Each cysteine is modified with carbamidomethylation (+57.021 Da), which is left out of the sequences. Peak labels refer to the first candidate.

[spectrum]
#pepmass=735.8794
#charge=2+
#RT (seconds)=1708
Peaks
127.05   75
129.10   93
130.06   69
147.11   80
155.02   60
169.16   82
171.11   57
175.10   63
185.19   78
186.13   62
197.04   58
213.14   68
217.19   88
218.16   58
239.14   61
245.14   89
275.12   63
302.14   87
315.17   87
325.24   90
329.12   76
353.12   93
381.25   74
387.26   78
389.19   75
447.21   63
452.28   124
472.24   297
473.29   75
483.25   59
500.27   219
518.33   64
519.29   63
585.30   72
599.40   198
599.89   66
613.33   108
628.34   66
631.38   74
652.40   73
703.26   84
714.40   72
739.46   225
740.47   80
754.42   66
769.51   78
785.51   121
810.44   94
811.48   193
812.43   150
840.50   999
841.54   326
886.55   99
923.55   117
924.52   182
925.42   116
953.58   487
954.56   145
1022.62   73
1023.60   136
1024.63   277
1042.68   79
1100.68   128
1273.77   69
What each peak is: 147.11 y1 | 218.16 y2 | 381.25 y3 | 452.28 y4 | 652.40 y6 | 739.46 y7 | 840.50 y8 | 953.58 y9 | 1100.68 y10 | 599.40 y11^2+ | 217.19 b2 | 518.33 b5 | 631.38 b6 | 129.10 y1-H2O | 353.12 b4-H2O | 500.27 b5-H2O | 613.33 b6-H2O | 714.40 b7-H2O | 740.47 y7 isotope | 841.54 y8 isotope | 954.56 y9 isotope
Putative IDs:
1) ESGPFITSSIAYAK, very high, 99%
Modified residues: none; Monoisotopic mass: 1469.7402 Da; Mass error: +2.7 ppm; Bonds covered: 11 of 13; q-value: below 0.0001; From protein: Anhydromevalonate phosphate decarboxylase (Nmar_1597, A9A615); Position in protein: 119-132; Organism: Nitrosopumilus maritimus; Precursor neutral mass: 1469.744 Da; Order not shown by the fragments: E1-S2, S9-I10

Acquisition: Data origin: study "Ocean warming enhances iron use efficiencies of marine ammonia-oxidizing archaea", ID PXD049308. This sample is of Nitrosopumilus maritimus SCM1 origin. Sample conditions: strain: SCM1; material: whole cells; medium: trace metal clean medium with 1 mM ammonia. Proteins were proteolysed with trypsin. The spectra were recorded on Orbitrap Fusion. Fragments were measured at unit resolution, so match them within 0.5 m/z.